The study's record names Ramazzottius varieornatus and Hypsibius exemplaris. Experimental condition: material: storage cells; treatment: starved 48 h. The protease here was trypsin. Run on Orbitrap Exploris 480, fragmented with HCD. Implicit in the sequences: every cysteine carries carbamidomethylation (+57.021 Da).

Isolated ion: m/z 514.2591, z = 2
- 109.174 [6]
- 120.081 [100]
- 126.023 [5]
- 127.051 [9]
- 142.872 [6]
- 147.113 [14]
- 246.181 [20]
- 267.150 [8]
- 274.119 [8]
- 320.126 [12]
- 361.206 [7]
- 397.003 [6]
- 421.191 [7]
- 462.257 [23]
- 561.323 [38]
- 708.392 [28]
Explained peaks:
147.113	y1
246.181	y2
361.206	y3
462.257	y4
561.323	y5
708.392	y6
320.126	b3
120.081	imm(F)
Proposed sequence: GDFFVTDVK (confidence 99%)
Chemical formula: C48H70N10O15
Calculated monoisotopic mass: 1026.5022 Da
Error: +1.4 ppm
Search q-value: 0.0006
Source protein: Fragile X mental retardation syndrome-related protein 1-like protein B (BV898_15036, A0A9X6RK11)
Taxon: Hypsibius exemplaris
Precursor neutral mass: 1026.504 Da
Residues the ladder does not order: G1-F3